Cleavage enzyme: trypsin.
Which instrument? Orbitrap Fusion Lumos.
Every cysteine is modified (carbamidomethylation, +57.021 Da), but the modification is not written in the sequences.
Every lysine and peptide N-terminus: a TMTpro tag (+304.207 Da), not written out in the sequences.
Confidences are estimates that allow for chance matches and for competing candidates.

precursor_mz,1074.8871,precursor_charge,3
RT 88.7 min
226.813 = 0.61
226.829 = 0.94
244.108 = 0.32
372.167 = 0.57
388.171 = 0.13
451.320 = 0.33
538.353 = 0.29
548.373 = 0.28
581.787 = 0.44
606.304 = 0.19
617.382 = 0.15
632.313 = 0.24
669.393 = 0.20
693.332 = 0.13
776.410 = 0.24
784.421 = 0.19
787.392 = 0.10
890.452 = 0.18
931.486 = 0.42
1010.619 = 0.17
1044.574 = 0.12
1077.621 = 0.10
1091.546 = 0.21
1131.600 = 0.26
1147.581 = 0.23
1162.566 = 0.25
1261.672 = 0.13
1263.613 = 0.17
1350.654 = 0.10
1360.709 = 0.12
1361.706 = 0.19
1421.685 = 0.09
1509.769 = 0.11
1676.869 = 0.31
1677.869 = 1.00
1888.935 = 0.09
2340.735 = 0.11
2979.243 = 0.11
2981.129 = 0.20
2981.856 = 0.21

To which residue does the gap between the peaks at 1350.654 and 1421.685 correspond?
Difference 71.031, in line with alanine (A) (residue mass 71.037).

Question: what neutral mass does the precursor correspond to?
Applying (m/z − 1.00728) × 3 yields 3221.639 Da.

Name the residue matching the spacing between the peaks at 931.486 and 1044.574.
The interval measures 113.088 and matches leucine or isoleucine (L/I), residue mass 113.084.

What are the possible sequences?
DAN(+0.98)GINSNATSASLQLTQSIFDMSK
Estimated probability: 95%

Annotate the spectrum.
* 451.320 = y1+
* 538.353 = y2+
* 606.304 = b3+
* 669.393 = y3+
* 776.410 = b5+
* 784.421 = y4+
* 890.452 = b6+
* 931.486 = y5+
* 1044.574 = y6+
* 1131.600 = y7+
* 1162.566 = b9+
* 1263.613 = b10+
* 1350.654 = b11+
* 1360.709 = y9+
* 1361.706 = y9+ M+1
* 1421.685 = b12+

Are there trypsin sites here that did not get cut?
No missed cleavages.

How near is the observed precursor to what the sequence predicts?
We calculate m/z 1074.8863, so the error is +0.7 ppm.

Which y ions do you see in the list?
y1, y2, y3, y4, y5, y6, y7 and y9.